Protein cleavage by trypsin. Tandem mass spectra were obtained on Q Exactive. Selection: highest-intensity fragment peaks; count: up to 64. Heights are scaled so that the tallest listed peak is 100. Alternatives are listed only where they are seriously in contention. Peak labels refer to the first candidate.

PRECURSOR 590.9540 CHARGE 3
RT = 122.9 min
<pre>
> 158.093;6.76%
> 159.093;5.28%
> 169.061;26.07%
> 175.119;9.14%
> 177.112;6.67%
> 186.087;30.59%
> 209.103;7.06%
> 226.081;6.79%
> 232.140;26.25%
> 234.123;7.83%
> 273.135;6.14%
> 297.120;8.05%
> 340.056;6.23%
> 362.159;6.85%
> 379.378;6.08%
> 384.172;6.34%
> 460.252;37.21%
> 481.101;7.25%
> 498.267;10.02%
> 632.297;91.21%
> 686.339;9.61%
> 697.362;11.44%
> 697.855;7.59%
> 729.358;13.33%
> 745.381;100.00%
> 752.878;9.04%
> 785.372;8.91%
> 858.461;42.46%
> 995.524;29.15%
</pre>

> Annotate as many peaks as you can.
  175.119 y1
  232.140 y2
  460.252 y4
  632.297 y6
  745.381 y7
  858.461 y8
  995.524 y9
  498.267 y9(2+)
  729.358 y13(2+)
  186.087 b2
  169.061 b2-NH3
  297.120 b3-NH3
  158.093 a2
  384.172 int(VM(+15.99)H)

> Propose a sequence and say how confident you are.
ANQSEVM(+15.99)HIIGDVEGR
Confidence: 99%
Alternatives: none in contention

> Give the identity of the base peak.
m/z: 745.381 | Ion: y7 | Description: the last 7 residues (IGDVEGR), charge 1+

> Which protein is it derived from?
Ribose-phosphate pyrophosphokinase (prs, Q9HVC5), residues 198 to 213.